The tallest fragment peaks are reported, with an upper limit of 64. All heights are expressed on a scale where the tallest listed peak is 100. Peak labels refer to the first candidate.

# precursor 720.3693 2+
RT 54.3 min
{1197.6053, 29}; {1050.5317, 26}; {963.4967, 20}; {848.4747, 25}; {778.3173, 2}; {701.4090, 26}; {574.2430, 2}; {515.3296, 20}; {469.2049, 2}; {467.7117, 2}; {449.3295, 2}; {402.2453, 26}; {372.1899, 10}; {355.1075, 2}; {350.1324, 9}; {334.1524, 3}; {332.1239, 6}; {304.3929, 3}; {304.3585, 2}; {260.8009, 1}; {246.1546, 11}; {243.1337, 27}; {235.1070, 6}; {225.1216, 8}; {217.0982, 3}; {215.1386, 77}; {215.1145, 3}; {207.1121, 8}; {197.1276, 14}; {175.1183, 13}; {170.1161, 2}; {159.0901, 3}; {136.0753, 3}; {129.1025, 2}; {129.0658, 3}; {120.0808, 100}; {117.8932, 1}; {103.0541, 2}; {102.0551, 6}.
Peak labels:
102.0551: a1
120.0808: immonium F
159.0901: immonium W
175.1183: y1
207.1121: internal FS-CO
215.1386: a2
217.0982: internal FS-H2O
225.1216: b2-H2O
235.1070: internal FS
243.1337: b2
246.1546: y2
332.1239: internal FSD-H2O
334.1524: internal FW
350.1324: internal FSD
372.1899: b3-H2O
402.2453: y4
515.3296: y5
574.2430: b5-H2O
701.4090: y6
848.4747: y7
963.4967: y8
1050.5317: y9
1197.6053: y10
Possible identities:
1) EIFSDFWLGVAR | 99%
Elemental formula: C69H98N16O18; Monoisotopic mass: 1438.7245 Da; Share of listed intensity explained: 91%; Backbone bonds with an ion: 9 of 11; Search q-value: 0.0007

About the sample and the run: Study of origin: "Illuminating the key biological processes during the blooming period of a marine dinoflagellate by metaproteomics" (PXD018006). Biological source: Prorocentrum donghaiense. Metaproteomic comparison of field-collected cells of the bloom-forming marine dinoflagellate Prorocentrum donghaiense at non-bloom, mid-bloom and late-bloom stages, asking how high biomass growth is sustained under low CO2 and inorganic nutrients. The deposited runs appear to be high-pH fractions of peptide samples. The sample: material: cells (field phytoplankton); setting: coastal sea, dinoflagellate bloom area; extract: tryptic peptides, high-pH reversed-phase fraction. Proteins were digested with trypsin. The spectra come from Q Exactive HF, and fragmentation was by HCD.